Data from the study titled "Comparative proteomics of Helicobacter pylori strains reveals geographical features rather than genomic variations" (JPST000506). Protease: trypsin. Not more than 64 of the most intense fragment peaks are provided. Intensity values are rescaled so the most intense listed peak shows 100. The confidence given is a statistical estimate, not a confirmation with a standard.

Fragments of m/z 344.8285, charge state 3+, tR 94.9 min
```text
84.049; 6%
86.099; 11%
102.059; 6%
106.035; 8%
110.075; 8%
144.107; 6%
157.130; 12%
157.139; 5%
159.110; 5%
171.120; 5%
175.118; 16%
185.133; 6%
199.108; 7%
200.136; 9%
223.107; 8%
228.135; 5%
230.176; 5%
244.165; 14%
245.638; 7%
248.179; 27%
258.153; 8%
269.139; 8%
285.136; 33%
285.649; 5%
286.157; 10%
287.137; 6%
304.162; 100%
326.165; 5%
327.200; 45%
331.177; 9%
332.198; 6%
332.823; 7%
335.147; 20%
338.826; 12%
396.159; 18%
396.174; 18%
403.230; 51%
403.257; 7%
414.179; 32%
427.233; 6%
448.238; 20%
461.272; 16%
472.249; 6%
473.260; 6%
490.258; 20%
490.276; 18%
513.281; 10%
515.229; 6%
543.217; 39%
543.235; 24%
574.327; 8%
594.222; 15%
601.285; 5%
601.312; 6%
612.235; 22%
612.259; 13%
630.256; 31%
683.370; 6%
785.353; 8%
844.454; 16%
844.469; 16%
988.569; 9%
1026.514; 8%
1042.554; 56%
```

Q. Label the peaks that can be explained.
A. 304.162: y_2+; 403.230: y_3+; 543.217: b_4+; 285.136: b_2+; 414.179: b_3+; 630.256: b_5+; 612.235: b_5-H2O+; 490.258: y_4+; 396.174: b_3-H2O+; 175.118: y_1+; 338.826: precursor-H2O+++; 245.638: y_4++; 472.249: y_4-H2O+; 287.137: y_2-NH3+; 515.229: a_4+; 601.285: y_5-H2O+

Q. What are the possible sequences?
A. HFEESVER
Confidence: confident, 99%

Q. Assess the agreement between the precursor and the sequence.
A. Calculated m/z: 344.8297; error: -3.4 ppm.

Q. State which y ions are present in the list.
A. y1, y2, y3 and y4.

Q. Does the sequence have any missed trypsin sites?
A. None.

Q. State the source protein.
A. Peptidylprolyl isomerase (F7209_06385, A0ABD6HJS8, Helicobacter pylori), residues 151 to 158 (not unique: other genes encoding it, 26).